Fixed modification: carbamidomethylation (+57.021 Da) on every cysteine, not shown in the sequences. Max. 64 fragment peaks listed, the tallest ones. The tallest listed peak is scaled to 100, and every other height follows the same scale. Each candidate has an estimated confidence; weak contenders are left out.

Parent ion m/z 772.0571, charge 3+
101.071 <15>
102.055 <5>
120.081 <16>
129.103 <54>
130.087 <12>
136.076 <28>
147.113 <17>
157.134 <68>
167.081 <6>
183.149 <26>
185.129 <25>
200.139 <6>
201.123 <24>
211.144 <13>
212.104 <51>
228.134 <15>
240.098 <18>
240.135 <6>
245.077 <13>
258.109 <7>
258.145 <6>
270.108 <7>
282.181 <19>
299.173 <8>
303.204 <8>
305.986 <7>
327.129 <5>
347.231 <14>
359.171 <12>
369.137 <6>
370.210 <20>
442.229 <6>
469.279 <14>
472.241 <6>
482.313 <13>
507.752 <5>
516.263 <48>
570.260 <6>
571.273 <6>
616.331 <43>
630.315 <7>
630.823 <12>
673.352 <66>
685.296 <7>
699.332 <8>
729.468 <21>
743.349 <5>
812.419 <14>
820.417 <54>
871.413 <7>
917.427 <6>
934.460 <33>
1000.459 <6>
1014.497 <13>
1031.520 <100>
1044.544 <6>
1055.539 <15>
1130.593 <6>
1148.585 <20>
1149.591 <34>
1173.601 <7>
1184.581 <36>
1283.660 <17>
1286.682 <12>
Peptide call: AIEQEQLKN(deam)EVPNFGPGDTVK - very likely, 95%
Share of listed intensity explained: 71%; Bond coverage: 14 of 20; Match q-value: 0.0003; From protein: Large ribosomal subunit protein bL19 (rplS, Q18BC1); Protein positions: 7-27; Species: Clostridioides difficile; Measured neutral mass: 2313.149 Da
Fragment assignments:
101.071 <15> [immonium Q]
102.055 <5> [immonium E]
120.081 <16> [immonium F]
129.103 <54> [y1-18]
130.087 <12> [y1-17]
136.076 <28> [unknown]
147.113 <17> [y1]
157.134 <68> [a2]
167.081 <6> [unknown]
183.149 <26> [unknown]
185.129 <25> [b2]
200.139 <6> [unknown]
201.123 <24> [internal TV]
211.144 <13> [unknown]
212.104 <51> [internal PN]
228.134 <15> [unknown]
240.098 <18> [internal EQ-18]
240.135 <6> [unknown]
245.077 <13> [internal N(deam)E]
258.109 <7> [internal EQ]
258.145 <6> [unknown]
270.108 <7> [internal PGD]
282.181 <19> [unknown]
299.173 <8> [unknown]
303.204 <8> [unknown]
305.986 <7> [unknown]
327.129 <5> [internal GPGD]
347.231 <14> [y3]
359.171 <12> [internal PNF]
369.137 <6> [unknown]
370.210 <20> [unknown]
442.229 <6> [b4]
469.279 <14> [unknown]
472.241 <6> [internal KN(deam)EV]
482.313 <13> [unknown]
507.752 <5> [y10-17(2+)]
516.263 <48> [y10(2+)]
570.260 <6> [unknown]
571.273 <6> [b5]
616.331 <43> [y6]
630.315 <7> [y12(2+)]
630.823 <12> [unknown]
673.352 <66> [y7]
685.296 <7> [unknown]
699.332 <8> [b6]
729.468 <21> [unknown]
743.349 <5> [unknown]
812.419 <14> [b7]
820.417 <54> [y8]
871.413 <7> [unknown]
917.427 <6> [unknown]
934.460 <33> [y9]
1000.459 <6> [unknown]
1014.497 <13> [y10-17]
1031.520 <100> [y10]
1044.544 <6> [unknown]
1055.539 <15> [b9]
1130.593 <6> [y11]
1148.585 <20> [unknown]
1149.591 <34> [unknown]
1173.601 <7> [unknown]
1184.581 <36> [b10]
1283.660 <17> [b11]
1286.682 <12> [unknown]

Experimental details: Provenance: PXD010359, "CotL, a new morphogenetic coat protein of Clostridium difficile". The origin of the sample is Clostridioides difficile 630. Sample details: strain: 630; material: spores; extract: total spore proteins, urea 8 M. Digestion enzyme: trypsin. Fragmentation by HCD; spectra measured on Q Exactive HF.